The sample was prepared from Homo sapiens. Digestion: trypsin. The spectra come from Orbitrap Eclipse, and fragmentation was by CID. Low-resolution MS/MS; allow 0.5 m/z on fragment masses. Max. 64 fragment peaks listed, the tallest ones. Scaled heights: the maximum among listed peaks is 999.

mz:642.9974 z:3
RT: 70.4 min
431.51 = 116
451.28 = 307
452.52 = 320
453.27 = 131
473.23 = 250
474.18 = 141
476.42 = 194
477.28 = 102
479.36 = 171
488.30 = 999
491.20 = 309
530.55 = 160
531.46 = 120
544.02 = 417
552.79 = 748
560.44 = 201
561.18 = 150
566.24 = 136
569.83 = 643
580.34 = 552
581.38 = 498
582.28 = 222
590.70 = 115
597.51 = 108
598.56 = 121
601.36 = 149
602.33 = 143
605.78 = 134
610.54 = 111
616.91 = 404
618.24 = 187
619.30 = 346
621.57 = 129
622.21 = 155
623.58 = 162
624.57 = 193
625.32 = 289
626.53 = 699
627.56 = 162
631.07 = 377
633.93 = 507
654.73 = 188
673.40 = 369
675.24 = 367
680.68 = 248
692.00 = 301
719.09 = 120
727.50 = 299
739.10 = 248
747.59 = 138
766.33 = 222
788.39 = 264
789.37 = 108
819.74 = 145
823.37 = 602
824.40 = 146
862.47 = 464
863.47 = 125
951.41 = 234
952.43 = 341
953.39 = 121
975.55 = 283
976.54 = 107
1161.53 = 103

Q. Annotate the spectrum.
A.
491.20 → y4
619.30 → y5 +Q
766.33 → y6 +F
823.37 → y7 +G
952.43 → y8 +E
590.70 → y10^2 +DI
747.59 → b4
862.47 → b5 +D
975.55 → b6 +I
552.79 → b7^2 +E
1161.53 → b8 +G
719.09 → b10^2 +FQ
473.23 → y4-18
544.02 → b7-18^2
824.40 → y7 iso1
863.47 → b5 iso1
953.39 → y8 iso1
976.54 → b6 iso1

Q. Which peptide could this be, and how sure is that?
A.
- [TMTpro]-LLSEDIEGFQDSNR | secure

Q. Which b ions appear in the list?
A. b4, b5, b6, b7, b8 and b10.

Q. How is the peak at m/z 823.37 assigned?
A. m/z 823.37, ion y7, the last 7 residues (GFQDSNR), charge 1+.

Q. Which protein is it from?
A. Hephaestin (HEPH, Q9BQS7), residues 606 to 619.

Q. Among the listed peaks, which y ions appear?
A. y4, y5, y6, y7, y8 and y10.